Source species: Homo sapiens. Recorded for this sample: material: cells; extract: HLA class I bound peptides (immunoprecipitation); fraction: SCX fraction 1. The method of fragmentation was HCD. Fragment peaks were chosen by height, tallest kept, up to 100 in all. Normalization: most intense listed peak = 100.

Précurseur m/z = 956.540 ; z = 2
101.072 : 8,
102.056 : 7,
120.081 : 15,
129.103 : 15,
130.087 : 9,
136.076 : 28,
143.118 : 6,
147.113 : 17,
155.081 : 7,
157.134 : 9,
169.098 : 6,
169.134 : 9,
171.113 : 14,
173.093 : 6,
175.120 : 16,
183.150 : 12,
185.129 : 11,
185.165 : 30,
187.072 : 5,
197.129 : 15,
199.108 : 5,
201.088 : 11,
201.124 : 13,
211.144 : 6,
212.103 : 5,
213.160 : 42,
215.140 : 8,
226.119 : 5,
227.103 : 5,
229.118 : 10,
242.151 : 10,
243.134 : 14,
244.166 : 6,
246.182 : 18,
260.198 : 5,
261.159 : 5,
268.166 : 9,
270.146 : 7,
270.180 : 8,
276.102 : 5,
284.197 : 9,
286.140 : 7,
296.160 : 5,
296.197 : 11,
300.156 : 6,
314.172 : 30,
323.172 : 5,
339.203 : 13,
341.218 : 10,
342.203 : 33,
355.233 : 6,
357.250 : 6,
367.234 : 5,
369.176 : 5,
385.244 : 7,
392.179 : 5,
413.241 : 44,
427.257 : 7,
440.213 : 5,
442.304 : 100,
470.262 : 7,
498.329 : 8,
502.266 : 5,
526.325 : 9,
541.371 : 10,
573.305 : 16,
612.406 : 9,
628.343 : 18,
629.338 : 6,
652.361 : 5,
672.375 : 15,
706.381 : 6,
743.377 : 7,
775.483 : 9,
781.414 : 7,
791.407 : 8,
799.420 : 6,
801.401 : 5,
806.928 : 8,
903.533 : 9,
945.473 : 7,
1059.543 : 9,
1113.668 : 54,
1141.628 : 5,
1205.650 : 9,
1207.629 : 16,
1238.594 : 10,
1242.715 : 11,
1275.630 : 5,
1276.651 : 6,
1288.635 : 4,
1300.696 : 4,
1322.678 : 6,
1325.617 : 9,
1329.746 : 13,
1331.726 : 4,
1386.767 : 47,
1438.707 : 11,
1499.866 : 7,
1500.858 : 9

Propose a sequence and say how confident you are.
VLQ[Deamidated]ALGSEPIQYAVPVVK
Probability correct: 99%

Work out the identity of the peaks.
y_1 +K: 147.113
y_2 +V: 246.182
y_4 +PV: 442.304
y_5 +V: 541.371
y_6 +A: 612.406
y_8 +QY: 903.533
y_10 +PI: 1113.668
y_11 +E: 1242.715
y_12 +S: 1329.746
y_13 +G: 1386.767
y_14 +L: 1499.866
b_2 +VL: 213.160
b_3 +Q[Deamidated]: 342.203
b_4 +A: 413.241
b_5 +L: 526.325
b_8 +GSE: 799.420
y_1-H2O: 129.103
y_1-NH3: 130.087
b_8-H2O: 781.414
a_2: 185.165
a_4: 385.244
a_5: 498.329
int LG-CO: 143.118
int AL-CO: 157.134
int VP-CO: 169.134
int LG: 171.113
int Q[Deamidated]A-CO: 173.093
int PI-CO: 183.150
int AL: 185.129
int VP: 197.129
int EP-CO: 199.108
int Q[Deamidated]A: 201.088
int PI: 211.144
int LQ[Deamidated]-CO: 215.140
int EP: 227.103
int IQ: 242.151
int LQ[Deamidated]: 243.134
int AVP: 268.166
int VPV: 296.197
int LQ[Deamidated]A: 314.172
int PIQ: 339.203
int AVPV: 367.234
int LQ[Deamidated]AL: 427.257
int PIQY: 502.266
int PIQYA: 573.305
int PIQYAV: 672.375
imm. Q: 101.072
imm. E: 102.056
imm. Y: 136.076
y_14 13C: 1500.858

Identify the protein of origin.
Unconventional myosin-Ic (MYO1C, O00159), residues 910 to 927.

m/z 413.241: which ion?
m/z 413.241 = b_4; the first 4 residues (VLQA), charge 1+.

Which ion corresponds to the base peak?
m/z 442.304 is labelled y_4, which refers to the last 4 residues (PVVK), charge 1+.